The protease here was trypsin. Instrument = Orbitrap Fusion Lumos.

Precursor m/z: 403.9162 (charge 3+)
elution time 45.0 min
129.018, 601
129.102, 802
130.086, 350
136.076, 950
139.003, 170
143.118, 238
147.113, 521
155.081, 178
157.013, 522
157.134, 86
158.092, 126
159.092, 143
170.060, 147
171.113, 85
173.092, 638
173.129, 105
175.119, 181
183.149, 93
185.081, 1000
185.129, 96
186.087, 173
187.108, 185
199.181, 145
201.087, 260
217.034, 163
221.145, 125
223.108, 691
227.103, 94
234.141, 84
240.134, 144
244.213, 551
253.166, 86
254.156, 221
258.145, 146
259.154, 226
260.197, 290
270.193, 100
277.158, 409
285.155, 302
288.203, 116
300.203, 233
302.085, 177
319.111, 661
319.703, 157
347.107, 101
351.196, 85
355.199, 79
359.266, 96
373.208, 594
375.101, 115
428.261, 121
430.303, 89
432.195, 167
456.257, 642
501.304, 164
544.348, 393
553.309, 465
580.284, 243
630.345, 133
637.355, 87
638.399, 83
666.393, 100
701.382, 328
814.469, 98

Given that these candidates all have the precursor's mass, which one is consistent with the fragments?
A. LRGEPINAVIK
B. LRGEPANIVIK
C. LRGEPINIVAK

Best fit: A
Ion types: b and y; matched: 10 for A, 7 for B and 8 for C.

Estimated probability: 99%
Explained peaks: 129.102 (y(1)-H2O+), 456.257 (b(4)+), 147.113 (y(1)+), 553.309 (b(5)+), 277.158 (b(5)++), 544.348 (y(5)+), 130.086 (y(1)-NH3+), 285.155 (int NAV), 260.197 (y(2)+), 428.261 (a(4)+), 666.393 (b(6)+), 270.193 (b(2)+), 359.266 (y(3)+), 430.303 (y(4)+), 253.166 (b(2)-NH3+), 638.399 (a(6)+)